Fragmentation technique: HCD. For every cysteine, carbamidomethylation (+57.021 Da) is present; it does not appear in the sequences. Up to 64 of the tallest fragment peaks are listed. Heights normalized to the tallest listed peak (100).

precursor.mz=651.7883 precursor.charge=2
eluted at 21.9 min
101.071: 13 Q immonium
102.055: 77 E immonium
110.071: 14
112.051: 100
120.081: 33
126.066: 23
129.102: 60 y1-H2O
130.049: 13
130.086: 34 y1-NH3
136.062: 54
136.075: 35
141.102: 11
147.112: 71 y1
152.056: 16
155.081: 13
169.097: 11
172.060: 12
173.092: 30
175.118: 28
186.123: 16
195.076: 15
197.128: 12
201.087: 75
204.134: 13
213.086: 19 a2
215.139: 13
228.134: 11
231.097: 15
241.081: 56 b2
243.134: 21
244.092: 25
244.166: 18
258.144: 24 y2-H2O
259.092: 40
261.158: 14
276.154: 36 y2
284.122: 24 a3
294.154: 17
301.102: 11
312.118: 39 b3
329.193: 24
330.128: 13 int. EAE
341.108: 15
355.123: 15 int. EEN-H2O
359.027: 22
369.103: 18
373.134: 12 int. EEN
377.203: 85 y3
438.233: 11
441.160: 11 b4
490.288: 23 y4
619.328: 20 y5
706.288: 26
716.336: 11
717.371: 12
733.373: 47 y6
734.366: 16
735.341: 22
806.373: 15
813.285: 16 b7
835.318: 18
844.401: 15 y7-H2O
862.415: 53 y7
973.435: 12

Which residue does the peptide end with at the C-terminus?
Lysine (K).

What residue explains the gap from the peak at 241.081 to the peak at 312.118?
Observed 71.037, residue mass 71.037, matched to alanine (A).

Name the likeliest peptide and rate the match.
[-17.0265]-QEAEENEITEK [very high]